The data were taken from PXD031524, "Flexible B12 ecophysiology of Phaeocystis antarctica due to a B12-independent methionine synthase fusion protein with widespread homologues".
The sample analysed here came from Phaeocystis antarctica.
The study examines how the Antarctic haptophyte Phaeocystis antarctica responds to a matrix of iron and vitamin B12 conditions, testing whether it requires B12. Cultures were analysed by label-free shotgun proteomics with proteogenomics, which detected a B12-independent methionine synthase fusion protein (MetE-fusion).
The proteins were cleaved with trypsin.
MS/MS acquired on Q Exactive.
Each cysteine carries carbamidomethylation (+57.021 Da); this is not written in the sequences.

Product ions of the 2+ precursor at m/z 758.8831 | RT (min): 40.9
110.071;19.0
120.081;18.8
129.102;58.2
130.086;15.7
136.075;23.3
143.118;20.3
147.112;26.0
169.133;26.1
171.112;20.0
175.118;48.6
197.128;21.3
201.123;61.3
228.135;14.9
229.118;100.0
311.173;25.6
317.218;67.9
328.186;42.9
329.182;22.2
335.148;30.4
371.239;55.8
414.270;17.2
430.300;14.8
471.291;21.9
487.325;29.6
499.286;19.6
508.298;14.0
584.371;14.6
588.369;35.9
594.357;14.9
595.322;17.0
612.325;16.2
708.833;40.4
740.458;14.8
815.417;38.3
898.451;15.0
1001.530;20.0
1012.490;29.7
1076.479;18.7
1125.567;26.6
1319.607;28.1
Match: DLVLNM(+15.99)GYSHPVR [0.99]
Formula: C66H105N19O20S; Monoisotopic mass: 1515.7504 Da; Error: +0.8 ppm; Backbone bonds with an ion: 6 of 12; Protein: Ribosomal protein L6 (rpl6, G9FI75); Location: 104-116; Order taken from the database: D1-L2, L4-M6, G7-S9, P11-V12
Matched peaks: 175.118 = y1; 371.239 = y3; 508.298 = y4; 815.417 = y7; 229.118 = b2; 328.186 = b3; 898.451 = y8-CH4SO; 1012.490 = y9-CH4SO; 201.123 = a2; 110.071 = H immonium; 136.075 = Y immonium